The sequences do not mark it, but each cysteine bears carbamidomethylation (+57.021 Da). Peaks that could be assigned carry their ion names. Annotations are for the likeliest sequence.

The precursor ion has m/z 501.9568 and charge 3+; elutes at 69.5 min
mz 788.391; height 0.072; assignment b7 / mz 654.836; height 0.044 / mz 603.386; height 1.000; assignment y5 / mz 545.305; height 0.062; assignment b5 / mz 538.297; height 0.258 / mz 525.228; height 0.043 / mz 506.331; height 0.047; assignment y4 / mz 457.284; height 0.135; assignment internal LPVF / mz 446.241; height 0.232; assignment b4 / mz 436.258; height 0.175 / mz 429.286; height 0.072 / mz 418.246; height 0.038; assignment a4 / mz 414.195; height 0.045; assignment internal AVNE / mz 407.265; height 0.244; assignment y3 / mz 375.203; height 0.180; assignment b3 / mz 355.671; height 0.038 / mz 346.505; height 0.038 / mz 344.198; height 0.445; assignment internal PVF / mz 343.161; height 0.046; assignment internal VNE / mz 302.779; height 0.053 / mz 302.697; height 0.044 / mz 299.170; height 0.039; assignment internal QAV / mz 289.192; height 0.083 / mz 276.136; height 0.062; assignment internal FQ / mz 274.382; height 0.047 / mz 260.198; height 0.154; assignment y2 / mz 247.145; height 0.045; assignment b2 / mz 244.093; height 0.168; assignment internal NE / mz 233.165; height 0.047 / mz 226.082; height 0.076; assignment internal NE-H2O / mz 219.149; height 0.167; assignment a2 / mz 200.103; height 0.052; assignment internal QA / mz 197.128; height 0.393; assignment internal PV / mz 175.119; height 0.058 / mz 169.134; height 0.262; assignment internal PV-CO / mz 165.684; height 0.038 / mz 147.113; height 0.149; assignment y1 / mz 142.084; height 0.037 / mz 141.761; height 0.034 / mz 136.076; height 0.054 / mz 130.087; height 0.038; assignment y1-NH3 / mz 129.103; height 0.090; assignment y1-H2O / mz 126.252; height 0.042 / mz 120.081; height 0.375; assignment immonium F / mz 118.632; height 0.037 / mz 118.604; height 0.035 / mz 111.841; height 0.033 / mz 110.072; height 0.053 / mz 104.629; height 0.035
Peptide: VFQAVNELPVFLK (firm)
PTMs: none
Monoisotopic mass: 1502.8497 Da
Explained intensity: 77%
Cleavages seen: 10 of 12
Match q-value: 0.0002
From protein: Cytochrome c oxidase subunit 7A-like 2, isoform A (COX7AL2, Q6IHY5)
Residues: 13-25
Taxon: Drosophila melanogaster
Residues the ladder does not order: V1-F2, N6-E7

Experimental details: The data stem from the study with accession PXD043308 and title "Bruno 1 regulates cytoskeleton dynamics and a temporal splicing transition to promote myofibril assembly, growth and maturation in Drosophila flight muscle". Organism of origin: Drosophila melanogaster. Recorded for this sample: material: flight muscle. Protein cleavage by trypsin. Acquisition details: instrument Q Exactive HF, fragmentation HCD.